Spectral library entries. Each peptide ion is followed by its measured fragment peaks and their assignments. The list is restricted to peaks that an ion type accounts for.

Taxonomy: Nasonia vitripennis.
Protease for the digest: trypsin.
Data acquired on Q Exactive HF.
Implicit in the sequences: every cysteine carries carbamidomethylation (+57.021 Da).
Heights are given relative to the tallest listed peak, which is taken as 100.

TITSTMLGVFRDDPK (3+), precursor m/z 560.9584
[120.081:8] [imm(F)]
[129.102:12] [y1-H2O]
[130.086:9] [y1-NH3]
[147.112:11] [y1]
[157.096:3] [GV internal]
[161.091:1] [TS-CO internal]
[187.143:100] [a2]
[189.086:2] [TS internal]
[215.138:21] [b2]
[226.154:12] [y2-H2O]
[227.137:1] [y2-NH3]
[244.165:70] [y2]
[272.123:6] [TST-H2O internal]
[290.132:4] [TST internal]
[298.175:13] [b3-H2O]
[316.186:8] [b3]
[421.172:2] [TSTM internal]
[534.229:2] [FRDD internal]
[604.325:8] [b11 2+]
[733.864:6] [y13 2+]
[777.379:3] [y6]
[876.449:1] [y7]
[933.478:13] [y8]
[1046.559:6] [y9]
[1177.589:3] [y10]
Probability: 99%

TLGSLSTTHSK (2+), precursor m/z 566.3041
[84.081:3] [imm(K-NH3)]
[86.097:9] [imm(L/I)]
[110.071:2] [imm(H)]
[129.102:7] [y1-H2O]
[143.118:3] [LG-CO internal]
[147.113:3] [y1]
[171.113:1] [LG internal]
[187.144:100] [a2]
[215.139:27] [b2]
[234.145:4] [y2]
[272.161:5] [b3]
[341.182:3] [b4-H2O]
[359.192:2] [b4]
[371.201:6] [y3]
[450.233:1] [y9-H2O 2+]
[459.239:4] [y9 2+]
[472.251:4] [y4]
[515.778:3] [y10 2+]
[557.296:3] [p-H2O 2+]
[573.294:5] [y5]
[642.325:2] [y6-H2O]
[660.331:18] [y6]
[773.416:8] [y7]
[860.446:6] [y8]
[899.454:8] [y9-H2O]
[917.467:56] [y9]
Probability: 99%